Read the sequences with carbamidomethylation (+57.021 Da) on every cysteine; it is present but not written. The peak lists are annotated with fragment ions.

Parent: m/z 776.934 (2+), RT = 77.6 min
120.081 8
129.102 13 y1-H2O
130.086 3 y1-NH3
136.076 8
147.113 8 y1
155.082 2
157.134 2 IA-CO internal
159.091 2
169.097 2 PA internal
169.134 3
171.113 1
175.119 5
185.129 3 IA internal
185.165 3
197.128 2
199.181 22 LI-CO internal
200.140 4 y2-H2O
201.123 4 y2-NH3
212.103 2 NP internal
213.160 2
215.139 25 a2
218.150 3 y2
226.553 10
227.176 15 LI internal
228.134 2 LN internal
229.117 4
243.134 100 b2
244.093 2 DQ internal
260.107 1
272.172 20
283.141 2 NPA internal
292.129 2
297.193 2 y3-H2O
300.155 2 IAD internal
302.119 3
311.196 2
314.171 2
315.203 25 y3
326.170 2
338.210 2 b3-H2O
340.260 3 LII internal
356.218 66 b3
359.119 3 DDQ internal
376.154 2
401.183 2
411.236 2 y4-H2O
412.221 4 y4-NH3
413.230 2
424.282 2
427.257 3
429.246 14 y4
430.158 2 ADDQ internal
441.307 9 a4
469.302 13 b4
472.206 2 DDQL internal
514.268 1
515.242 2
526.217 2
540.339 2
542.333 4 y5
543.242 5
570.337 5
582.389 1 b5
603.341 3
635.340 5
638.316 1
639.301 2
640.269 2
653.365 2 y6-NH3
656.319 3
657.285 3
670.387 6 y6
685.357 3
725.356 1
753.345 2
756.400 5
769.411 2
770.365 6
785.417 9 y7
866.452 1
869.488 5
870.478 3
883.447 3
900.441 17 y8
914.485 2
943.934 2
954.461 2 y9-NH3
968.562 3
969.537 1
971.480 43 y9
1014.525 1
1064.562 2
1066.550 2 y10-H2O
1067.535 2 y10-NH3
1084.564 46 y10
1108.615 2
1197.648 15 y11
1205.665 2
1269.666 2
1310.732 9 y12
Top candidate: IELIIADDQLNPAK (near certain)
Modifications: none | Theoretical neutral mass: 1551.8508 Da | Share of listed intensity explained: 75% | Bonds covered: 12 of 13 | Protein match: Amino acid/amide ABC transporter substrate-binding protein, HAAT family (Ferpe_0633, H9UB69)

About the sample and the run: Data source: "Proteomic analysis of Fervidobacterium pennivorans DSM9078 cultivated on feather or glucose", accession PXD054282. The sample was sourced from Fervidobacterium pennivorans DSM 9078. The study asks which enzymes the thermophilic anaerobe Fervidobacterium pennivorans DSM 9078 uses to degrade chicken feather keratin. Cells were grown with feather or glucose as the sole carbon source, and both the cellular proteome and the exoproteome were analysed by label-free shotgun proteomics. Recorded for this sample: strain: DSM 9078; genome: CP003260. The sample was digested using trypsin. The data come from Orbitrap Exploris 480.